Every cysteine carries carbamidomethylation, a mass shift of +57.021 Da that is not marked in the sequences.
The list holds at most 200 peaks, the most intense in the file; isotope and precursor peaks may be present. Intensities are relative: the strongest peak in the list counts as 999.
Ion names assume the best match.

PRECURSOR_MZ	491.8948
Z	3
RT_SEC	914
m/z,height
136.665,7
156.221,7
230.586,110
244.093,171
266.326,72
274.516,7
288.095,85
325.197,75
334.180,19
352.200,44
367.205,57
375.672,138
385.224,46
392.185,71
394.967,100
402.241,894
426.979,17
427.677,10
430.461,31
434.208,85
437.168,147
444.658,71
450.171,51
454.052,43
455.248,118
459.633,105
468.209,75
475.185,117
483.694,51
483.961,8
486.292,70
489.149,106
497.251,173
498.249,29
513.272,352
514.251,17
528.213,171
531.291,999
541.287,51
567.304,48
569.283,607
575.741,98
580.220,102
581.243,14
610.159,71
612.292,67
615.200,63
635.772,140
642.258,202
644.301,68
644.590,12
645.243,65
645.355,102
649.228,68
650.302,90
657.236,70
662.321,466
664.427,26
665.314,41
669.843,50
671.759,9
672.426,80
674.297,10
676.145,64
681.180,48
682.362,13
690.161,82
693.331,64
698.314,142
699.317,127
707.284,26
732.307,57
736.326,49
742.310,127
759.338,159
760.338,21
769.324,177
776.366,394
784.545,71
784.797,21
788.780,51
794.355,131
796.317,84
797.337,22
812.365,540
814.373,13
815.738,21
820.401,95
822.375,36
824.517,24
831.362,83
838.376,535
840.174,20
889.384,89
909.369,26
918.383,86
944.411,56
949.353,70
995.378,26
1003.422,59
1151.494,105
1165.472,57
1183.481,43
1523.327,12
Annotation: 402.24 y3 | 531.29 y4 | 662.32 y5 | 776.37 y6 | 455.25 b4 | 569.28 b5 | 698.31 b6 | 812.37 b7 | 650.30 b11^2 | 385.22 y3-NH3 | 513.27 y4-H2O | 514.25 y4-NH3 | 759.34 y6-NH3 | 794.36 b7-H2O | 528.21 b9-NH3^2 | 1183.48 b10-NH3 | 541.29 a5 | 244.09 internal-NE | 699.32 b6 13C | 760.34 y6-NH3 13C
Peptide call: AVHFNENMEQVR 0.99
Modifications: none; Chemical formula: C62H96N20O20S; Theoretical neutral mass: 1472.6830 Da; Intensity explained: 49%; Cleavages seen: 7 of 11; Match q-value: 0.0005; From protein: CBM21 domain-containing protein (PDIGIT_LOCUS10038, A0A9W4ULN3); Species: Periconia digitata; Precursor neutral mass: 1472.663 Da; Residues whose order the peaks leave open: A1-F4, Q10-V11

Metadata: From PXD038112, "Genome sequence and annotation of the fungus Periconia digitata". The material is from Periconia digitata. Sample conditions: strain: Y3 (CNCM I-4278); material: mycelium. Digest: trypsin. The spectra were recorded on timsTOF Pro.